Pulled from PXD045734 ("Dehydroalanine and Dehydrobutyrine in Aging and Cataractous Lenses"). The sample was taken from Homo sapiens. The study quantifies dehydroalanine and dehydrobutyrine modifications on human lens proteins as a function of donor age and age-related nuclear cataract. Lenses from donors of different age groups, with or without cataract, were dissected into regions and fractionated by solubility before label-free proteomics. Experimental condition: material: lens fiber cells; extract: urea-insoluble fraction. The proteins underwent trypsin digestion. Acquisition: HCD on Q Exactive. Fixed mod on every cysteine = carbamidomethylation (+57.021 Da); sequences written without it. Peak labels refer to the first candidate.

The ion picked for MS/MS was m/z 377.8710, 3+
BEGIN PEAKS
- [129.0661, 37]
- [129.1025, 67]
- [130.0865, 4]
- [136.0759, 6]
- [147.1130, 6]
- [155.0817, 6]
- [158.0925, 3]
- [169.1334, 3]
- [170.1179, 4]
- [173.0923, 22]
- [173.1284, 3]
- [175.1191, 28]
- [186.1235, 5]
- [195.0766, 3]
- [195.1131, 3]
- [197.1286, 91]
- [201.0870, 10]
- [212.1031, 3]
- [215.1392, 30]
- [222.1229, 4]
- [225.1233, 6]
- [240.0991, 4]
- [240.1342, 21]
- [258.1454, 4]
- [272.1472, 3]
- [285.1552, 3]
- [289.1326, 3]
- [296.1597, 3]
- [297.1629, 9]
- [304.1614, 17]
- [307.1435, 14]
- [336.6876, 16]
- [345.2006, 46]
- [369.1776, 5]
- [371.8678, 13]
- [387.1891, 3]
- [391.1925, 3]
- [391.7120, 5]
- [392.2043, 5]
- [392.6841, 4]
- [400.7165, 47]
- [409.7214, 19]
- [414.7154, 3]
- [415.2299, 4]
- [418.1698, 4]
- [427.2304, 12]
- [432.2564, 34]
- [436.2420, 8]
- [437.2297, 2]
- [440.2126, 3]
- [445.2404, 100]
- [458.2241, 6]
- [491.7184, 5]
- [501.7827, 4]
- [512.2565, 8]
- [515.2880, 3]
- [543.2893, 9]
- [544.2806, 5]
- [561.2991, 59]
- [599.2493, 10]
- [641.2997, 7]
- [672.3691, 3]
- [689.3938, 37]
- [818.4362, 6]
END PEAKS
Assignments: y1 (175.1191), y2 (304.1614), y3 (432.2564), y4 (561.2991), y5 (689.3938), y5^2+ (345.2006), y6 (818.4362), y6^2+ (409.7214), y7^2+ (445.2404), y7^3+ (297.1629), y8^2+ (501.7827), y1-NH3 (158.0925), y3-NH3 (415.2299), y4-H2O (543.2893), y4-H2O^2+ (272.1472), y5-NH3 (672.3691), y5-NH3^2+ (336.6876), y6-H2O^2+ (400.7165), b2-H2O (225.1233), b3-H2O (296.1597), a2 (215.1392), precursor-H2O^3+ (371.8678), internal-AE-CO (173.0923), internal-AE (201.0870), internal-EK-H2O (240.1342), internal-EK (258.1454), internal-EKE-H2O (369.1776), internal-EKE (387.1891), internal-AEKE (458.2241)
Proposed peptides:
#1 EIAEKEKER, probability 99%
PTMs: none; Calculated mass: 1130.5932 Da; Share of listed intensity explained: 61%; Bond coverage: 8 of 8; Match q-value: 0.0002; Source protein: Radixin (RDX, P35241); Location: 331-339; Species: Homo sapiens; Neutral mass: 1130.591 Da